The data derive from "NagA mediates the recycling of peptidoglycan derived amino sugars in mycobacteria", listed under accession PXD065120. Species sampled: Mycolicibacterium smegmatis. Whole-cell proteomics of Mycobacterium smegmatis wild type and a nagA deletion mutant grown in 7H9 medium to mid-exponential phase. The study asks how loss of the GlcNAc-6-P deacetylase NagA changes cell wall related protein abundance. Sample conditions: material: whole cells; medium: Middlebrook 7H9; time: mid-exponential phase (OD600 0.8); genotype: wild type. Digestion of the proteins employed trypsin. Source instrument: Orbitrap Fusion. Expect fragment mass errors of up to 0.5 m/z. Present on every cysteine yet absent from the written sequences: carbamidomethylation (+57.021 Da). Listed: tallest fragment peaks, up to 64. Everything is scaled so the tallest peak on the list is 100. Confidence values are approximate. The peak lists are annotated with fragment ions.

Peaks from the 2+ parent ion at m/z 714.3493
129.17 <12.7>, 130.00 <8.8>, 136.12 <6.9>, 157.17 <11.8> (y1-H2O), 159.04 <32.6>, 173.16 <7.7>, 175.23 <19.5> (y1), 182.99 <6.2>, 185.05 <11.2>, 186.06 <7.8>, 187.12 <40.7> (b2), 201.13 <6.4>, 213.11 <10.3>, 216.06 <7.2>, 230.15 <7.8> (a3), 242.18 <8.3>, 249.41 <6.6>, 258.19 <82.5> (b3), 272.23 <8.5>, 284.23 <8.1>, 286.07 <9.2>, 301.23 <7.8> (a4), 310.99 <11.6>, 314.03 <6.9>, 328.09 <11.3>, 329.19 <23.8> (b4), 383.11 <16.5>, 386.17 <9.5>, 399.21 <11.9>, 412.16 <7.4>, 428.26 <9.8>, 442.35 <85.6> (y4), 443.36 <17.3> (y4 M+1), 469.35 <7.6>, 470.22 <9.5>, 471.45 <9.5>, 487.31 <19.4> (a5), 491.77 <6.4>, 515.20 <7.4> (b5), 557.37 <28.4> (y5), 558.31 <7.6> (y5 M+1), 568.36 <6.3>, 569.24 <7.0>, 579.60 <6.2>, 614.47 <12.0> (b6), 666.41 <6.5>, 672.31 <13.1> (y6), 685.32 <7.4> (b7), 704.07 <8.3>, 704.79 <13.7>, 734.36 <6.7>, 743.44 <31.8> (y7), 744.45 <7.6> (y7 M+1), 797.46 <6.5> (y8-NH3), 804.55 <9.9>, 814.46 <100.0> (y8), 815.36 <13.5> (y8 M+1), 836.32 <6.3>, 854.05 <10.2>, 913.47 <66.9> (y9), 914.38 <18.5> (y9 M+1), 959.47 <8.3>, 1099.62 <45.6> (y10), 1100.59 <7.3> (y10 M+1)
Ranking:
1. GEAAWVAADDGPIR | 0.99
Mods: none
Elemental formula: C62H94N18O21
Explained intensity: 65%
Backbone bonds with an ion: 10 of 13
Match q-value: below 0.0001
Protein: mannose-6-phosphate isomerase (manA, I7G517)
Protein positions: 379-392
Species: Mycolicibacterium smegmatis
Neutral mass: 1426.684 Da
Order taken from the database: G1-E2, G11-I13